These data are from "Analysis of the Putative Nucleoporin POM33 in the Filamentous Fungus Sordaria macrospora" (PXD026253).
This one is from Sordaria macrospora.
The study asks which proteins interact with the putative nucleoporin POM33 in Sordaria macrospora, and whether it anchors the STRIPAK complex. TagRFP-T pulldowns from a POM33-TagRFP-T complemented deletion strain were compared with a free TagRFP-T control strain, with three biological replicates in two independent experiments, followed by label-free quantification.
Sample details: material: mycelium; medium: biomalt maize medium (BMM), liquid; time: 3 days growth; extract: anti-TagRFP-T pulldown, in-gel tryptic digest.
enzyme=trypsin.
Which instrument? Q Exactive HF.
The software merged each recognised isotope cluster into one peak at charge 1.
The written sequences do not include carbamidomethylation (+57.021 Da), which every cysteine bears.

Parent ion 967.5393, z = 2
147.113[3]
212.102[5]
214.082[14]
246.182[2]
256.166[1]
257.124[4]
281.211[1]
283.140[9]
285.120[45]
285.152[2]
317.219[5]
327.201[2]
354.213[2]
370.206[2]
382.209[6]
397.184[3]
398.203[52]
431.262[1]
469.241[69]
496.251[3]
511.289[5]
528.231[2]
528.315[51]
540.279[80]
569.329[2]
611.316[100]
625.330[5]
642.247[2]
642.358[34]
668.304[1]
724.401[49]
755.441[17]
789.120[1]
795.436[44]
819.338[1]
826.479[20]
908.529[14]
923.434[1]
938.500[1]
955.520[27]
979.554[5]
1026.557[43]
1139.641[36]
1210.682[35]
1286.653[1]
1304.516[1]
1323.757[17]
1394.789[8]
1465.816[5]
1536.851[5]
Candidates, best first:
1. [+27.9949]-NAAIAAALAIAEAINPNAVK - 0.90
PTMs: formylation on the N-terminus
Chemical formula: C85H144N24O27
Theoretical neutral mass: 1933.0633 Da
Matched intensity: 96%
Cleavages seen: 18 of 19
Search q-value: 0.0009
Protein match: Elongation factor 3 (SMACR_03040, A0A8S8ZNZ7)
Location: 114-133
Neutral mass: 1933.064 Da
Stretches of unproven order: N1-A2
Assignments:
ion	m/z
y1	147.113
internal-NP	212.102
b2	214.082
y2	246.182
internal-AAI	256.166
a3	257.124
internal-PNA	283.140
b3	285.120
y3	317.219
internal-AAIA	327.201
a4	370.206
internal-PNAV	382.209
internal-NPNA	397.184
b4	398.203
y4	431.262
b5	469.241
y5-NH3	511.289
y5	528.315
b6	540.279
b7	611.316
y6-NH3	625.330
y6	642.358
b8	724.401
y7	755.441
b9	795.436
y8	826.479
b10	908.529
y9-NH3	938.500
y9	955.520
b11	979.554
y10	1026.557
y11	1139.641
y12	1210.682
y13	1323.757
y14	1394.789